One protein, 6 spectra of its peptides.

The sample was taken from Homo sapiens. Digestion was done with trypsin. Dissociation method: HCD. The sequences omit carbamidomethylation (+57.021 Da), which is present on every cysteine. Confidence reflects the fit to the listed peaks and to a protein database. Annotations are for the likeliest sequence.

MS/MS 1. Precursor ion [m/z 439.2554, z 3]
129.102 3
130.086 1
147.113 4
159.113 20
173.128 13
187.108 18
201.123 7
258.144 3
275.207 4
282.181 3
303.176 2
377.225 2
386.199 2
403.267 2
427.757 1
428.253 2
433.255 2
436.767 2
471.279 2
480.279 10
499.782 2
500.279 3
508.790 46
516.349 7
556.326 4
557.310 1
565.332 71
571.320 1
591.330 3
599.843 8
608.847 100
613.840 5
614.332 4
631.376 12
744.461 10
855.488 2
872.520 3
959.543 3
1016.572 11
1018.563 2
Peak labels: 147.113 = y1 +K; 275.207 = y2 +K; 403.267 = y3 +Q; 516.349 = y4 +L; 631.376 = y5 +D; 744.461 = y6 +I; 872.520 = y7 +Q; 436.767 = y7²⁺; 959.543 = y8 +S; 480.279 = y8²⁺; 1016.572 = y9 +G; 508.790 = y9²⁺; 565.332 = y10²⁺ +L; 377.225 = y10³⁺; 608.847 = y11²⁺ +S; 187.108 = b2 +VS; 129.102 = y1-H2O; 130.086 = y1-NH3; 855.488 = y7-NH3; 427.757 = y7-H2O²⁺; 428.253 = y7-NH3²⁺; 471.279 = y8-H2O²⁺; 499.782 = y9-H2O²⁺; 500.279 = y9-NH3²⁺; 556.326 = y10-H2O²⁺; 599.843 = y11-H2O²⁺; 282.181 = b3-H2O; 159.113 = a2; 433.255 = precursor-H2O³⁺; 173.128 = int SL-CO; 201.123 = int SL; 258.144 = int SLG
Possible peptides:
1. VSLGSQIDLQKK [high, 99%]

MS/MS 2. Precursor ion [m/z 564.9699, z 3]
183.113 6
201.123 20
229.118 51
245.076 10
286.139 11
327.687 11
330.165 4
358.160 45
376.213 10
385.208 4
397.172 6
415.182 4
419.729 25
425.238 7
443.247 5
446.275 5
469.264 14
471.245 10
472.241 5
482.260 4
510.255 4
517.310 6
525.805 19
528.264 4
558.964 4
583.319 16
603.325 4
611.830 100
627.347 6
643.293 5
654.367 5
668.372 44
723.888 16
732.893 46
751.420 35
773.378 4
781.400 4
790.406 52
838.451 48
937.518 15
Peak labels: 446.275 = y4; 517.310 = y5 +A; 654.367 = y6 +H; 327.687 = y6²⁺; 751.420 = y7 +P; 376.213 = y7²⁺; 838.451 = y8 +S; 419.729 = y8²⁺; 937.518 = y9 +V; 469.264 = y9²⁺; 525.805 = y10²⁺ +L; 583.319 = y11²⁺ +N[Deamidated]; 611.830 = y12²⁺ +G; 668.372 = y13²⁺ +L; 732.893 = y14²⁺ +E; 790.406 = y15²⁺ +D; 229.118 = b2 +ID; 358.160 = b3 +E; 471.245 = b4 +L; 528.264 = b5 +G; 643.293 = b6 +N[Deamidated]; 723.888 = y14-H2O²⁺; 781.400 = y15-H2O²⁺; 510.255 = b5-H2O; 201.123 = a2; 330.165 = a3; 443.247 = a4; 558.964 = precursor-H2O³⁺; 245.076 = int DE; 286.139 = int LGN[Deamidated]; 385.208 = int GN[Deamidated]LV; 415.182 = int DELG
Possible peptides:
1. IDELGN[Deamidated]LVSPHATGIR [high, 99%]

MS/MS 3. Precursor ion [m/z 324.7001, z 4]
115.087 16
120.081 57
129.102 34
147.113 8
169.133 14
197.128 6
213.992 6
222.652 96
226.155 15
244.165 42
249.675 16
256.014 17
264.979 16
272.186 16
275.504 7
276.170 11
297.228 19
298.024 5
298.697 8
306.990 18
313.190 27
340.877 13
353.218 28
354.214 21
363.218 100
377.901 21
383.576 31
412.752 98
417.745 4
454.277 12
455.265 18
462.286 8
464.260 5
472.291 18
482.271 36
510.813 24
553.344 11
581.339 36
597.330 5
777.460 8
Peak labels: 147.113 = y1 +K; 244.165 = y2 +P; 298.697 = y5²⁺ +RPV; 363.218 = y6²⁺ +Q[Deamidated]; 412.752 = y7²⁺ +V; 275.504 = y7³⁺; 462.286 = y8²⁺ +V; 510.813 = y9²⁺ +P; 340.877 = y9³⁺; 383.576 = y10³⁺ +K; 276.170 = b2 +FK; 472.291 = b4 +PV; 129.102 = y1-H2O; 226.155 = y2-H2O; 454.277 = b4-H2O; 455.265 = b4-NH3; 553.344 = b5-H2O; 169.133 = int PV-CO; 197.128 = int PV; 482.271 = int VQ[Deamidated]RP; 581.339 = int PVVQ[Deamidated]R; 120.081 = imm F
Possible peptides:
1. FKPVVQ[Deamidated]RPVPK [high, 99%]

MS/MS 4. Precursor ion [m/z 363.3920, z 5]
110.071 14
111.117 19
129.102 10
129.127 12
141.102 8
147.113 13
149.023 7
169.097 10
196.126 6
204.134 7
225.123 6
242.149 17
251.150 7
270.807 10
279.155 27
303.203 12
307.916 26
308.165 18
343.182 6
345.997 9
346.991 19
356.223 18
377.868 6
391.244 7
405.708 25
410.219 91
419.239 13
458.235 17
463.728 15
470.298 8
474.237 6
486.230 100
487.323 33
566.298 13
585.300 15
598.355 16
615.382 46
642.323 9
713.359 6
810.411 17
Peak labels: 147.113 = y1 +K; 204.134 = y2 +G; 303.203 = y3 +V; 642.323 = y6 +SHD; 713.359 = y7 +A; 810.411 = y8 +P; 405.708 = y8²⁺; 270.807 = y8³⁺; 474.237 = y9²⁺ +H; 566.298 = y11²⁺ +AL; 377.868 = y11³⁺; 410.219 = y12³⁺ +P; 486.230 = b4; 585.300 = b5 +V; 129.102 = y1-H2O; 458.235 = a4; 141.102 = int PA-CO; 169.097 = int PA; 251.150 = int LH; 419.239 = int PALH; 110.071 = imm H
Possible peptides:
1. AREEVPALHPASHDVGK [high, 99%]

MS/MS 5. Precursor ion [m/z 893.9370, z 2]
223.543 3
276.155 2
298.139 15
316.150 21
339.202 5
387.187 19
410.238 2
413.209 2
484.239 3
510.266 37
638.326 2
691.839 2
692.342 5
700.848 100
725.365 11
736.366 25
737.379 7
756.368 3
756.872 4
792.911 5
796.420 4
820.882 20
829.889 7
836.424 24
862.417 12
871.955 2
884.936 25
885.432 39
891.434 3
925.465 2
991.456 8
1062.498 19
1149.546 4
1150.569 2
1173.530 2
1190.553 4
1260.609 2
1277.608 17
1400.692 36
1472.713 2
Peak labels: 276.155 = y2 +EK; 413.209 = y3 +H; 510.266 = y4 +P; 638.326 = y5 +Q; 725.365 = y6 +S; 862.417 = y7 +H; 991.456 = y8 +E; 1062.498 = y9 +A; 1190.553 = y10 +Q; 1400.692 = y12 +PL; 700.848 = y12²⁺; 736.366 = y13²⁺ +A; 792.911 = y14²⁺ +L; 836.424 = y15²⁺ +S; 316.150 = b3 +DSL; 387.187 = b4 +A; 484.239 = b5 +P; 796.420 = b8 +LQA; 925.465 = b9 +E; 1149.546 = b11 +HS; 1277.608 = b12 +Q; 756.368 = b14²⁺ +PH; 820.882 = b15²⁺ +E; 1173.530 = y10-NH3; 691.839 = y12-H2O²⁺; 692.342 = y12-NH3²⁺; 298.139 = b3-H2O; 884.936 = precursor-H2O²⁺; 885.432 = precursor-NH3²⁺; 339.202 = int PLQ; 410.238 = int APLQ; 756.872 = b14²⁺ 13C
Possible peptides:
1. DSLAPLQAEHSQPHEK [high, 99%]

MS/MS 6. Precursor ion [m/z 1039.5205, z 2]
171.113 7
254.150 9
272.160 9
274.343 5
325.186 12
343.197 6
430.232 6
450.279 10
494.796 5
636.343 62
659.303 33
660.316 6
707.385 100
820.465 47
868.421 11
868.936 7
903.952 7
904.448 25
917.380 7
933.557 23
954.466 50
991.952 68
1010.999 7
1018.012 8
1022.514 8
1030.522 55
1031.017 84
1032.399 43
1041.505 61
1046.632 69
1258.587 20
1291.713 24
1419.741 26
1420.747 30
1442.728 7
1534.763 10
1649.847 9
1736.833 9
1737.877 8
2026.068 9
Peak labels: 450.279 = y3 +FRK; 636.343 = y5 +GE; 707.385 = y6 +A; 820.465 = y7 +I; 933.557 = y8 +L; 1046.632 = y9 +L; 1419.741 = y12 +EED; 1534.763 = y13 +D; 868.421 = y15²⁺ +SN; 903.952 = y16²⁺ +A; 954.466 = y17²⁺ +T; 171.113 = b2 +AV; 272.160 = b3 +T; 343.197 = b4 +A; 430.232 = b5 +S; 659.303 = b7 +ND; 917.380 = b9 +EE; 1032.399 = b10 +D; 1258.587 = b12 +LL; 1442.728 = b14 +IA; 254.150 = b3-H2O; 325.186 = b4-H2O; 1030.522 = precursor-H2O²⁺; 1031.017 = precursor-NH3²⁺; 1420.747 = y12 13C
Possible peptides:
1. AVTASNDEEDLLIAGEFRK [high, 99%]

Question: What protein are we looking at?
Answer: Protein cordon-bleu (COBL, O75128).

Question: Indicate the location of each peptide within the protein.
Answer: VSLGSQIDLQKK (320-331), AVTASNDEEDLLIAGEFRK (473-491), DSLAPLQAEHSQPHEK (577-592), AREEVPALHPASHDVGK (593-609), IDELGNLVSPHATGIR (733-748), FKPVVQRPVPK (1095-1105).

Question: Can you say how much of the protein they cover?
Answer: 7% coverage, from 91 of 1261 residues.